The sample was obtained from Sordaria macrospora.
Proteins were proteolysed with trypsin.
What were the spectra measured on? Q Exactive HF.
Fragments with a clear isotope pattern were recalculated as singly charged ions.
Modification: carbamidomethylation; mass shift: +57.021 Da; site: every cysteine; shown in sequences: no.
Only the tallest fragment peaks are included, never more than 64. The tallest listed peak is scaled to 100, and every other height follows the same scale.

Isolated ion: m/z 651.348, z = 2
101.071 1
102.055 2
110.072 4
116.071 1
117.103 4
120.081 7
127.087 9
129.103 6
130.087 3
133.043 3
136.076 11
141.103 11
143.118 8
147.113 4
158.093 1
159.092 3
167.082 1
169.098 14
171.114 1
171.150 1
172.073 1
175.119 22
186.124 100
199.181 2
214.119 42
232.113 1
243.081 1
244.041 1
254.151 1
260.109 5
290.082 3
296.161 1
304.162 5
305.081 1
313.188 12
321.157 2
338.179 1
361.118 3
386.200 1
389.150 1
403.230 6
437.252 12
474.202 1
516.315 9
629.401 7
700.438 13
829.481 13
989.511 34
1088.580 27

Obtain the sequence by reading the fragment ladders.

Neutral mass 1300.681 Da (precursor m/z 651.348, 2+).

y series | from C-terminus | start H2O + H+ (19.018):
y1 175.119: +156.101 = R
y2 304.162: +129.043 = E
y3 403.230: +99.068 = V
y4 516.315: +113.085 = L/I
y5 629.401: +113.086 = L/I
y6 700.438: +71.037 = A
y7 829.481: +129.043 = E
y8 989.511: +160.030 = C(+57.02)
y9 1088.580: +99.069 = V
What remains between the final y ion and the whole peptide (MH+)? 213.11 = tentatively G + R, or N + V, order unknown

b ions: N-terminus first, starting mass one proton (1.007):
b2 214.119: +213.112 = tentatively G + R, or N + V, order unknown
b3 313.188: +99.069 = V

These steps get as far as <213.112>VCEALLVER, leaving the gaps open. Leu and Ile weigh the same, so both are written L.

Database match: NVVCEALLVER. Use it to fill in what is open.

213.112 Da is NV, whose residues add up to 213.111.
Its calculated mass is 1300.681 Da, and the precursor gives 1300.681.

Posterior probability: 99%
Peak annotations: 175.119 [y1], 304.162 [y2], 403.230 [y3], 516.315 [y4], 629.401 [y5], 700.438 [y6], 829.481 [y7], 989.511 [y8], 1088.580 [y9], 214.119 [b2], 313.188 [b3], 158.093 [y1-NH3], 296.161 [b3-NH3], 186.124 [a2], 232.113 [internal-VC-CO], 260.109 [internal-VC], 290.082 [internal-CE], 361.118 [internal-CEA], 389.150 [internal-VCE], 474.202 [internal-CEAL], 102.055 [imm(E)], 133.043 [imm(C(cam))]